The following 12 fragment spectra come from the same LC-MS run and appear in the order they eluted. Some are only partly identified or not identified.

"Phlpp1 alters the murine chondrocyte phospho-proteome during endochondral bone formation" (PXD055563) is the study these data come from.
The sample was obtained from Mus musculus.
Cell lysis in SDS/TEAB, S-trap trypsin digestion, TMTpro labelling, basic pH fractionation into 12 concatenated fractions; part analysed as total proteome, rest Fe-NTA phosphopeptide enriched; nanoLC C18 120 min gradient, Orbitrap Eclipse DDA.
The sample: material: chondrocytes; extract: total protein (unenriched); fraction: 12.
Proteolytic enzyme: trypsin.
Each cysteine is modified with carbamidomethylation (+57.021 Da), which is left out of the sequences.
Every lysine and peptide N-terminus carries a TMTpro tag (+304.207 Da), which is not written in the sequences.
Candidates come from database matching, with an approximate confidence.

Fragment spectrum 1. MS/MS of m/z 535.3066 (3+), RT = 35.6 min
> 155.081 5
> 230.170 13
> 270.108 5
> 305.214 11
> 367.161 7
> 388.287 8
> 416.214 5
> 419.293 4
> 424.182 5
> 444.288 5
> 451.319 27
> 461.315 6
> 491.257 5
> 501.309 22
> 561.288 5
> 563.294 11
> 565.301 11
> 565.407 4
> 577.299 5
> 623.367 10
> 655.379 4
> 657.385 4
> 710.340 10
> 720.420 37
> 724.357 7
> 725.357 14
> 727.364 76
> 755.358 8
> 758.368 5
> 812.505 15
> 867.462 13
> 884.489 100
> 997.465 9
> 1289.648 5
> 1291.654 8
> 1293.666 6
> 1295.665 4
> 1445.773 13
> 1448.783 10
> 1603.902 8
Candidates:
1) RGPPGDPGDK (90%)
Share of listed intensity explained: 51%
Peak annotations: 451.319 y1 | 623.367 y3 | 720.420 y4 | 461.315 b1 | 884.489 b6 | 577.299 b9 2+ | 563.294 y9-H2O 2+ | 501.309 b2-NH3 | 867.462 b6-NH3 | 1603.902 prec | 155.081 internal GP | 270.108 internal PGD | 367.161 internal PPGD | 424.182 internal PGDPG | 305.214 tag ion

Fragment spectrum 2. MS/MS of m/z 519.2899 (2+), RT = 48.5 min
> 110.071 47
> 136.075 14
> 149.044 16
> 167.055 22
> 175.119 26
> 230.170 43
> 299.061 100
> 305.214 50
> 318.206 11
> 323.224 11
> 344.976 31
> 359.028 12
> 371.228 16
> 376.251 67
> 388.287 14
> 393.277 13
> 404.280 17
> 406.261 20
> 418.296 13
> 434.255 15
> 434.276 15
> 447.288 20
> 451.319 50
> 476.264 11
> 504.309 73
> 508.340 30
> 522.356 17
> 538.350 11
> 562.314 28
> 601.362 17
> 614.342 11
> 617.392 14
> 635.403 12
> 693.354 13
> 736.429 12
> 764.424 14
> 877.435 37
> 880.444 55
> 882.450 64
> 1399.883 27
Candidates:
1) AGEMLGR (80%)
2) EGAMAVR (10%)
The evidence is split between these peptides.
Peak annotations under the best match: 175.119 y1 | 476.264 y4 | 376.251 b1 | 562.314 b3 | 693.354 b4 | 305.214 tag ion

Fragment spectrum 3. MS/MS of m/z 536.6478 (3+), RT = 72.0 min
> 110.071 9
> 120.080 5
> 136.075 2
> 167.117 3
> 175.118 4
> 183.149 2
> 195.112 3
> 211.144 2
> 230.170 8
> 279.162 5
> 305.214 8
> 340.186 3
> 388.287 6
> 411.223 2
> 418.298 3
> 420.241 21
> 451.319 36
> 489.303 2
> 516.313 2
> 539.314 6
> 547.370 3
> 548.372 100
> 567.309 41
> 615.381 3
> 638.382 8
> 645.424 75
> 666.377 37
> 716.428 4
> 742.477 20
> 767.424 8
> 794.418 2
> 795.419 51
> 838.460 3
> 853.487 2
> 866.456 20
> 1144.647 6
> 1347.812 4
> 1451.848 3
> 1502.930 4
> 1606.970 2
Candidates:
1) DFVEAPPPK (99%)
Share of listed intensity explained: 84%
Peak annotations: 451.319 y1 | 548.372 y2 | 645.424 y3 | 742.477 y4 | 420.241 b1 | 567.309 b2 | 666.377 b3 | 795.419 b4 | 866.456 b5 | 539.314 a2 | 638.382 a3 | 767.424 a4 | 838.460 a5 | 167.117 internal PP-CO | 195.112 internal PP | 120.080 imm(F) | 305.214 tag ion

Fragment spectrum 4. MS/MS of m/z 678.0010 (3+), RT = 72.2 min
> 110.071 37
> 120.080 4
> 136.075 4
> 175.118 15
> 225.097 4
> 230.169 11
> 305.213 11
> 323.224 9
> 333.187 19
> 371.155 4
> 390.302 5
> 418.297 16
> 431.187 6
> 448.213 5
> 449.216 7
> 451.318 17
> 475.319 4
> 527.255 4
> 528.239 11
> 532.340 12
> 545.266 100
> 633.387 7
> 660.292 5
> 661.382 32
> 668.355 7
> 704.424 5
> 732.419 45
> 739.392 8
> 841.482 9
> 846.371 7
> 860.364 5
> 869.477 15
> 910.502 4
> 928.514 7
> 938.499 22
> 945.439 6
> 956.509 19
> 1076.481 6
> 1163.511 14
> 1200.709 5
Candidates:
1) LGGEAHSMVWDPSGER (99%)
Share of listed intensity explained: 81%
Peak annotations: 175.118 y1 | 448.213 y4 | 545.266 y5 | 660.292 y6 | 846.371 y7 | 945.439 y8 | 1076.481 y9 | 1163.511 y10 | 418.297 b1 | 475.319 b2 | 532.340 b3 | 661.382 b4 | 732.419 b5 | 869.477 b6 | 956.509 b7 | 431.187 y4-NH3 | 527.255 y5-H2O | 528.239 y5-NH3 | 938.499 b7-H2O | 390.302 a1 | 633.387 a4 | 704.424 a5 | 841.482 a6 | 928.514 a7 | 225.097 internal HS | 371.155 internal PSGE | 110.071 imm(H) | 305.213 tag ion

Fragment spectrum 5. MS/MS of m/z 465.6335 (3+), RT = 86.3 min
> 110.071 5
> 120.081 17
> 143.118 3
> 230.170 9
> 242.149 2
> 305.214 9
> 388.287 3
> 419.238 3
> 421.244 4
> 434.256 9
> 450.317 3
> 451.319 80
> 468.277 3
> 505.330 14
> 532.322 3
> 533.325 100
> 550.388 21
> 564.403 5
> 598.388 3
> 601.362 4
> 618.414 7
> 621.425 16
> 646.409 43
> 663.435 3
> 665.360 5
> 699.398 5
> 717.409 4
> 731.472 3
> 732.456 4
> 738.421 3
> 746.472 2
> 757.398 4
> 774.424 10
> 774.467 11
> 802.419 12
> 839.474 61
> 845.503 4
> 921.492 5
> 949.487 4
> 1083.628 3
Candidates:
1) DILQAVK (98%)
Share of listed intensity explained: 62%
Peak annotations: 451.319 y1 | 550.388 y2 | 621.425 y3 | 533.325 b2 | 646.409 b3 | 774.467 b4 | 845.503 b5 | 731.472 y4-H2O | 732.456 y4-NH3 | 505.330 a2 | 618.414 a3 | 746.472 a4 | 242.149 internal LQ | 305.214 tag ion

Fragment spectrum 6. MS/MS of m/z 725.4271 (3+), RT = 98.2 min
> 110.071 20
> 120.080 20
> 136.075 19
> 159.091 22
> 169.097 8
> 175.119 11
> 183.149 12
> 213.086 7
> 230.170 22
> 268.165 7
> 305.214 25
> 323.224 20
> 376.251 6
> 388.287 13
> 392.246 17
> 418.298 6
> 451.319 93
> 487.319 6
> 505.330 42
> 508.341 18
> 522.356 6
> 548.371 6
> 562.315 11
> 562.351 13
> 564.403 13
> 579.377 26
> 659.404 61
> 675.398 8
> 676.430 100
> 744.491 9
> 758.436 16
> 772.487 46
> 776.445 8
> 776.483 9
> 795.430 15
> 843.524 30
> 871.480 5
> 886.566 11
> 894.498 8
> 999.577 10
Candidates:
1) SLPGLASSVGDPLPQK (99%)
Share of listed intensity explained: 64%
Peak annotations: 451.319 y1 | 579.377 y2 | 676.430 y3 | 886.566 y5 | 758.436 y12 2+ | 392.246 b1 | 505.330 b2 | 659.404 b4 | 772.487 b5 | 843.524 b6 | 562.351 y2-NH3 | 487.319 b2-H2O | 999.577 b8-H2O | 744.491 a5 | 213.086 internal DP | 268.165 internal LPG | 305.214 tag ion

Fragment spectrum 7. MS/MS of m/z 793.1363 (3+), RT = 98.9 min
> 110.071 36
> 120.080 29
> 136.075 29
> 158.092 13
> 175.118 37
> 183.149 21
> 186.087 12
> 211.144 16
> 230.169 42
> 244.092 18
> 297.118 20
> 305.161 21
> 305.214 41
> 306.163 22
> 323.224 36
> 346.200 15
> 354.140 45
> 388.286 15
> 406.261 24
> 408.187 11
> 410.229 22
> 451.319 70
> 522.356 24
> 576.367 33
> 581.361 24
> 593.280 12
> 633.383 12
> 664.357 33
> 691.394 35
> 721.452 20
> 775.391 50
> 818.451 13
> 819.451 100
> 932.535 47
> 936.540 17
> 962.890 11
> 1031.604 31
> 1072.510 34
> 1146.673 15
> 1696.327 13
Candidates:
1) TGIDQLVVTPISQAQAK (99%)
Share of listed intensity explained: 42%
Peak annotations: 451.319 y1 | 522.356 y2 | 721.452 y4 | 936.540 y6 | 1146.673 y8 | 406.261 b1 | 576.367 b3 | 691.394 b4 | 819.451 b5 | 932.535 b6 | 1031.604 b7 | 633.383 y3-NH3 | 305.214 tag ion

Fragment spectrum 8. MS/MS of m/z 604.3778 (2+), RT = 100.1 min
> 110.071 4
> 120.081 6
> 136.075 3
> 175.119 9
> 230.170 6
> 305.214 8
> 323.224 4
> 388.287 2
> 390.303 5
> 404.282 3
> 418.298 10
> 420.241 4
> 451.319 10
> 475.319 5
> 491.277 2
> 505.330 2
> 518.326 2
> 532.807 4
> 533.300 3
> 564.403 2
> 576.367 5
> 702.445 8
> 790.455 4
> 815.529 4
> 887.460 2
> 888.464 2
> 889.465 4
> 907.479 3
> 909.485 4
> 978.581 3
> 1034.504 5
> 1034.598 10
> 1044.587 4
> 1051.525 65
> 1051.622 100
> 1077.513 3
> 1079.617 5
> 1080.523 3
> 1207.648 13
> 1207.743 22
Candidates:
1) LANVLFAR (90%)
Share of listed intensity explained: 21%
Peak annotations: 175.119 y1 | 790.455 y7 | 418.298 b1 | 702.445 b4 | 815.529 b5 | 390.303 a1 | 1207.743 prec | 120.081 imm(F) | 305.214 tag ion

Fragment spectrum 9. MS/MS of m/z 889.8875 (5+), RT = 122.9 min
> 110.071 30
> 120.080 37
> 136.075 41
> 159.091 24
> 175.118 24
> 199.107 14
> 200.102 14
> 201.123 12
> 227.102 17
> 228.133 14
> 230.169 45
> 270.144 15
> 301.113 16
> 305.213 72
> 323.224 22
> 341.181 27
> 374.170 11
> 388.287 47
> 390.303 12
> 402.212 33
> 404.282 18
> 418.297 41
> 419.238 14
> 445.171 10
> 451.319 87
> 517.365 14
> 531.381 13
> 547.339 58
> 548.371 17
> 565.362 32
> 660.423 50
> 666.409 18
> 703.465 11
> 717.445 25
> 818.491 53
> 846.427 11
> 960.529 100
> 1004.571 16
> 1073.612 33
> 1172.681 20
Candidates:
1) LEIGQDLVQVSVAQYADTVKPEFYLNSYTNK (90%)
Share of listed intensity explained: 62%
Peak annotations: 451.319 y1 | 565.362 y2 | 666.409 y3 | 418.297 b1 | 547.339 b2 | 660.423 b3 | 717.445 b4 | 960.529 b6 | 1073.612 b7 | 1172.681 b8 | 390.303 a1 | 199.107 internal PE-CO | 200.102 internal AQ | 201.123 internal TV | 227.102 internal PE | 228.133 internal VQ | 301.113 internal GQD | 374.170 internal PEF | 120.080 imm(F) | 136.075 imm(Y) | 305.213 tag ion

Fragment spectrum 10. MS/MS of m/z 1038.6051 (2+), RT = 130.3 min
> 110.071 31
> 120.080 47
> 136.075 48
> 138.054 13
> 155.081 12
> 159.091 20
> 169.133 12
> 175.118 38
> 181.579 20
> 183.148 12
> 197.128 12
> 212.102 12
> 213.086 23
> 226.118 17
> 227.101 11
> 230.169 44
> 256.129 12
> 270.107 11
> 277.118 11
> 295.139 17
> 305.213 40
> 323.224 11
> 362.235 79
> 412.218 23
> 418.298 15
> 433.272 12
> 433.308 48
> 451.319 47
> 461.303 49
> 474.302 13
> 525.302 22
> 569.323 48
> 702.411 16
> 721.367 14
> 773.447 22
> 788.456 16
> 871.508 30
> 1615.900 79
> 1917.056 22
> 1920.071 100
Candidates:
1) GVPGSAVLLFEVELVSR (90%)
Share of listed intensity explained: 42%
Peak annotations: 175.118 y1 | 474.302 y4 | 1615.900 y15 | 362.235 b1 | 461.303 b2 | 702.411 b5 | 773.447 b6 | 433.308 a2 | 412.218 internal PGSAV | 525.302 internal PGSAVL | 120.080 imm(F) | 305.213 tag ion

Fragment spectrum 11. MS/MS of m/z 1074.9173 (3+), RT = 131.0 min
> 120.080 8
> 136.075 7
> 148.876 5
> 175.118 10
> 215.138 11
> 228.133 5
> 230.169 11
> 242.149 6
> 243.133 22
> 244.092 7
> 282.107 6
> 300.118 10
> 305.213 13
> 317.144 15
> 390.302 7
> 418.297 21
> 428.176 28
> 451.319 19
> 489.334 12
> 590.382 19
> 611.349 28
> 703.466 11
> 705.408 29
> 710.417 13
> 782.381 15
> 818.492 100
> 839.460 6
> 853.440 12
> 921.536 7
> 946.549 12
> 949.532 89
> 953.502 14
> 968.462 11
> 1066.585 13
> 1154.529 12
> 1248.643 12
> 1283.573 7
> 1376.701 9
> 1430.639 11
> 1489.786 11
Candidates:
1) IATLDMPSDQIAANLQAVINEVCK (99%)
Share of listed intensity explained: 72%
Peak annotations: 451.319 y1 | 611.349 y2 | 710.417 y3 | 839.460 y4 | 953.502 y5 | 1066.585 y6 | 418.297 b1 | 489.334 b2 | 590.382 b3 | 703.466 b4 | 818.492 b5 | 949.532 b6 | 1248.643 b9 | 1376.701 b10 | 1489.786 b11 | 390.302 a1 | 921.536 a6 | 215.138 internal TL | 228.133 internal NL | 242.149 internal QI | 244.092 internal DQ | 282.107 internal PSD-H2O | 300.118 internal PSD | 428.176 internal PSDQ | 305.213 tag ion
Likely co-fragmented peptide: TLADLQLEYLDLYLM(ox)HWPYAFER [z=3] - 175.118 y1 | 705.408 b4 | 782.381 y6 | 946.549 b6 | 968.462 y7

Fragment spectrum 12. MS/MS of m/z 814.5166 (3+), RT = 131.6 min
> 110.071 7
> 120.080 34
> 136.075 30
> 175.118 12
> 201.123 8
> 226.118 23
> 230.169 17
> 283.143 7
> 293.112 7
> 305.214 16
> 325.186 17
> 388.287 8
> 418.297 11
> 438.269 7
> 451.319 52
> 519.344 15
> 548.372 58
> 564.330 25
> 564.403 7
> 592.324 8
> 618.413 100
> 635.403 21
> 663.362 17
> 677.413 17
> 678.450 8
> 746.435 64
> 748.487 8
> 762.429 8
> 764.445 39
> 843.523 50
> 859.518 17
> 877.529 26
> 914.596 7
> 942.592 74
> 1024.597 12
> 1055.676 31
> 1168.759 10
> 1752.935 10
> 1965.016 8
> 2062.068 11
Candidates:
1) TLVPQVLILLGGNALSPK (98%)
Share of listed intensity explained: 55%
Peak annotations: 451.319 y1 | 548.372 y2 | 635.403 y3 | 748.487 y4 | 519.344 b2 | 618.413 b3 | 843.523 b5 | 942.592 b6 | 1055.676 b7 | 1168.759 b8 | 914.596 a6 | 201.123 internal LS | 226.118 internal PQ | 325.186 internal VPQ | 438.269 internal LVPQ | 305.214 tag ion